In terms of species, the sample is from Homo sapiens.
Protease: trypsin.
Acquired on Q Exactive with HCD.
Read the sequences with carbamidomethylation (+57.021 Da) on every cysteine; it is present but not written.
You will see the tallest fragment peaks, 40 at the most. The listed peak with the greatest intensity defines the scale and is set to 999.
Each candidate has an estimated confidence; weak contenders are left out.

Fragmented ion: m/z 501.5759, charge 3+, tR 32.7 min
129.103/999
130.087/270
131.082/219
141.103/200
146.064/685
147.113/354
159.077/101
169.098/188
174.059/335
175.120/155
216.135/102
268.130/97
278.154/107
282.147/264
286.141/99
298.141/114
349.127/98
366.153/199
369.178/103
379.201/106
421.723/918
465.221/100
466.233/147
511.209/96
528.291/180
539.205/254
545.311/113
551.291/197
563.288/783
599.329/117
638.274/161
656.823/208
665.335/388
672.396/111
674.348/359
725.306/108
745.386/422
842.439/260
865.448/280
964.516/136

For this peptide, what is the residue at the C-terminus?
Lysine (K).

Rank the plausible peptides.
[Acetyl]-MNNHVSSKPSTMK
Certainty: almost certain

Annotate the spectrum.
129.10 is y1-H2O, 563.29 is y5, 146.06 is a1, 665.34 is y12^2, 147.11 is y1, 174.06 is b1, 865.45 is y8, 130.09 is y1-NH3, 282.15 is y5^2, 539.21 is b4, 656.82 is y12-NH3^2, 366.15 is internal NNH, 551.29 is y10^2, 638.27 is b5, 466.23 is y4, 964.52 is y9, 725.31 is b6, 278.15 is y2, 379.20 is y3, 216.14 is internal SK, 465.22 is internal NNHV, 286.14 is internal PST, 268.13 is internal PST-H2O, 511.21 is a4

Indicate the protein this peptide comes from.
Fatty acid CoA ligase Acsl3 (ACSL3, O95573), residues 1 to 13.